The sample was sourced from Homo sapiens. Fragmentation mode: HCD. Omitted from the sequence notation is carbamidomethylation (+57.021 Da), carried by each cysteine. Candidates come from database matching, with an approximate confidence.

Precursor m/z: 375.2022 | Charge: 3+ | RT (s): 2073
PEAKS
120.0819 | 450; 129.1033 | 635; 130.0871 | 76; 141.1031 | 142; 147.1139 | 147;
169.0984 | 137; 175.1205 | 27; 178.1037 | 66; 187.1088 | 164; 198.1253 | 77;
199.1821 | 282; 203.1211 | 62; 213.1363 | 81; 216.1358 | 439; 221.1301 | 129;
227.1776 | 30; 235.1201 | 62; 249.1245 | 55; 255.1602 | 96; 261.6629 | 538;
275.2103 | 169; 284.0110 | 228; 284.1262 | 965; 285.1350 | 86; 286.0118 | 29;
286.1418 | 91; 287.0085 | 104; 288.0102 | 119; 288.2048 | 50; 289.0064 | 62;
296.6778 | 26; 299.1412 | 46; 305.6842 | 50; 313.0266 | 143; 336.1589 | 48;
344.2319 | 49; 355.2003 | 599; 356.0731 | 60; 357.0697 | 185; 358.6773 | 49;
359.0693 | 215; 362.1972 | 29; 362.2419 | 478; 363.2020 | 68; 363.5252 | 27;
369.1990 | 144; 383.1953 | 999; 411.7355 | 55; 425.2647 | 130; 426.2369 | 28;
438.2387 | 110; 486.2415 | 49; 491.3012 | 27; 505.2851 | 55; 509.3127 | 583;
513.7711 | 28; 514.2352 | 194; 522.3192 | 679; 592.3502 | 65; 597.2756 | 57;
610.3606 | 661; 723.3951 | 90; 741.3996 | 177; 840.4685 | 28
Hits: {"PADVMTFSKK": "very strong"}
Mods: none; Formula: C50H82N12O15S; Calculated monoisotopic mass: 1122.5743 Da; Precursor mass error: +9.3 ppm; From protein: 4-aminobutyrate aminotransferase, mitochondrial (ABAT, P80404); Residues: 349-358; Residues whose order the peaks leave open: none
Annotation: 120.0819 = imm(F); 129.1033 = y1-H2O; 130.0871 = y1-NH3; 141.1031 = a2; 147.1139 = y1; 169.0984 = b2; 198.1253 = SK-H2O internal; 216.1358 = SK internal; 221.1301 = TF-CO internal; 249.1245 = TF internal; 255.1602 = y4 2+; 275.2103 = y2; 284.1262 = b3; 286.1418 = ADV internal; 296.6778 = y5-H2O 2+; 305.6842 = y5 2+; 336.1589 = TFS internal; 344.2319 = y3-H2O; 355.2003 = a4; 362.1972 = y6-H2O 2+; 362.2419 = y3; 369.1990 = precursor-H2O 3+; 383.1953 = b4; 411.7355 = y7-H2O 2+; 486.2415 = a5; 491.3012 = y4-H2O; 509.3127 = y4; 513.7711 = y9 2+; 514.2352 = b5; 592.3502 = y5-H2O; 597.2756 = b6-H2O; 610.3606 = y5; 723.3951 = y6-H2O; 741.3996 = y6; 840.4685 = y7